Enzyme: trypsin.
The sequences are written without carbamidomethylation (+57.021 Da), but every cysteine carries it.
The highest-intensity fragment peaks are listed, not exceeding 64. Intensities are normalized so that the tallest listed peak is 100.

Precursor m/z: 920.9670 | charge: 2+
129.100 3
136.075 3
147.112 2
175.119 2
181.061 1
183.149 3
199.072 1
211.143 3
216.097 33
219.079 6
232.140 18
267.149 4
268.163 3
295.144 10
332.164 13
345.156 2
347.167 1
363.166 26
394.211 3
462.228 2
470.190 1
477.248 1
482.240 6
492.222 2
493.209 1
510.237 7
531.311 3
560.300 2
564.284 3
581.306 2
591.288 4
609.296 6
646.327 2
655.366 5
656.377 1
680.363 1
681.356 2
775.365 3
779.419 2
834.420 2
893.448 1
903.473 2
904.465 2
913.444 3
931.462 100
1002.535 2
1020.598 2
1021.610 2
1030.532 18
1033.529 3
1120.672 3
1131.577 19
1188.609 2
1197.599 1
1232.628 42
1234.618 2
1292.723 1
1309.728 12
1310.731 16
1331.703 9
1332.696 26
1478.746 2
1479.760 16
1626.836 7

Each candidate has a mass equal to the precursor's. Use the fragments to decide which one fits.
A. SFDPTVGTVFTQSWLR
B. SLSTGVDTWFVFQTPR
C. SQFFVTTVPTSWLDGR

Pick C, SQFFVTTVPTSWLDGR.

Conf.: 99%
Fragment matches: y1 (175.119) | y2 (232.140) | y3 (347.167) | y5 (646.327) | y8 (931.462) | y9 (1030.532) | y10 (1131.577) | y11 (1232.628) | y12 (1331.703) | y13 (1478.746) | b2 (216.097) | b3 (363.166) | b4 (510.237) | b5 (609.296) | y8-H2O (913.444) | b2-NH3 (199.072) | b3-H2O (345.156) | b4-H2O (492.222) | b4-NH3 (493.209) | b5-H2O (591.288) | b8-NH3 (893.448) | a4 (482.240) | a5 (581.306) | int(FF-CO) (267.149) | int(FF) (295.144) | int(FFV) (394.211)